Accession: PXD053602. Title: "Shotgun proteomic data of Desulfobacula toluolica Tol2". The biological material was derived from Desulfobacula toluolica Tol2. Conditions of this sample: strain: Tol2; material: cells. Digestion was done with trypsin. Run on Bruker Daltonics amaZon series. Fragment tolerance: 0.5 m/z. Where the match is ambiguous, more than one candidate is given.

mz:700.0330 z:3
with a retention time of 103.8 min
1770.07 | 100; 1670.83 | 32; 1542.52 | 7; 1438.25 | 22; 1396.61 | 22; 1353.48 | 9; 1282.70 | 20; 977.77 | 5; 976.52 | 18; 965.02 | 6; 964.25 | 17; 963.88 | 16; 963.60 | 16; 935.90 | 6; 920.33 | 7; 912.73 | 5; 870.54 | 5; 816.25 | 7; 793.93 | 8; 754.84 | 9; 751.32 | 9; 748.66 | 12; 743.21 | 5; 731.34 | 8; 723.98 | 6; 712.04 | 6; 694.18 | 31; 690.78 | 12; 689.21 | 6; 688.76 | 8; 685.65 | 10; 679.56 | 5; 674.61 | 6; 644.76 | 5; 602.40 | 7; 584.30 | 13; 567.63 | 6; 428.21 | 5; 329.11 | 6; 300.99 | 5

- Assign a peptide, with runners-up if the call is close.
  #1 TAGVVYHPTQLDITDQVIK | 99%

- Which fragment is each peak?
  {"b4": 329.11, "b5": 428.21, "b11++ or y5-H2O": 584.30, "y5": 602.40, "y12++ or y6-H2O": 685.65, "prec-H2O+++": 694.18, "b14++": 748.66, "y13++": 754.84, "b16++": 870.54, "b17++": 920.33, "y17++": 963.60, "b18++": 976.52, "b12": 1282.70, "y14": 1670.83, "y15": 1770.07}

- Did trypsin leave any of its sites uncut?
  It has none.